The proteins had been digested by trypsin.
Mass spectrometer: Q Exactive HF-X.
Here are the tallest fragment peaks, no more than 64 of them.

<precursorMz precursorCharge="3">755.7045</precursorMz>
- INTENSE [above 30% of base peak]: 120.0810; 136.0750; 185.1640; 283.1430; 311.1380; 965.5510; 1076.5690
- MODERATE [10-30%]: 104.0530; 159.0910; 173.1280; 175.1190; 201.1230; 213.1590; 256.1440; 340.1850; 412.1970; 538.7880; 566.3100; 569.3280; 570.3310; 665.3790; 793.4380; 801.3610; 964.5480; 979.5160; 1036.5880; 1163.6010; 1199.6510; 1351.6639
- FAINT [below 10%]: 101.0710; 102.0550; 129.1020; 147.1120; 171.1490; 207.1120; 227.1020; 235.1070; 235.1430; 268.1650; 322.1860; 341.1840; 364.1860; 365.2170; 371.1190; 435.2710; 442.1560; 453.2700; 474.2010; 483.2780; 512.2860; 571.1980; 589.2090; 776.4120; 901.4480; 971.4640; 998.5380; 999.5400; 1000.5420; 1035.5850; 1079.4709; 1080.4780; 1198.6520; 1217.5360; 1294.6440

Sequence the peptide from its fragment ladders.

From precursor m/z 755.7045 and charge 3+, the neutral mass comes to 2264.092 Da.

Starting from water plus a proton (19.018), the y series reads from the C-terminus:
y1 175.1190: +156.1012 = R
y2 322.1860: +147.0670 = F
y3 435.2710: +113.0850 = L/I
y4 566.3100: +131.0390 = M
y5 665.3790: +99.0690 = V
y6 793.4380: +128.0590 = Q
y7 979.5160: +186.0780 = W
y8 1076.5690: +97.0530 = P
y9 1163.6010: +87.0320 = S
y10 1294.6440: +131.0430 = M
y11 1351.6639: +57.0199 = G
Gap from the last y ion to MH+: 913.44 = an unread stretch

Starting from a proton (1.007), the b series reads from the N-terminus:
b2 213.1590: +212.1517 = perhaps L/I + V (order unknown)
b 801.3610: +588.2020 = an unread stretch
b 971.4640: +170.1030 = perhaps A + V, or G + L/I (order unknown)

Across the two ladders, b 801.3610 to the complement of y 1351.6639: 113.08 = L/I

What the steps support is [212.1517 Da][588.2020 Da]LGMSPWQVMLFR; they leave the rest open. Leu and Ile weigh the same, so both are written L.

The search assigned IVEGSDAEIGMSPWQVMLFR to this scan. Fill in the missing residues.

IV weighs 212.152, for the gap of 212.1517.
EGSDAE weighs 588.203, for the gap of 588.2020.
Whole peptide: calculated 2264.097 Da, measured 2264.092.

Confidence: 99%
Fragment annotation:
y(1)	175.1190
y(2)	322.1860
y(3)	435.2710
y(4)	566.3100
y(5)	665.3790
y(6)	793.4380
y(7)	979.5160
y(8)	1076.5690
y(8)(2+)	538.7880
y(9)	1163.6010
y(10)	1294.6440
y(11)	1351.6639
b(2)	213.1590
b(8)	801.3610
b(10)	971.4640
y(6)-17	776.4120
a(2)	185.1640
internal PWQ	412.1970
imm Q	101.0710
imm E	102.0550
imm M	104.0530
imm F	120.0810
imm W	159.0910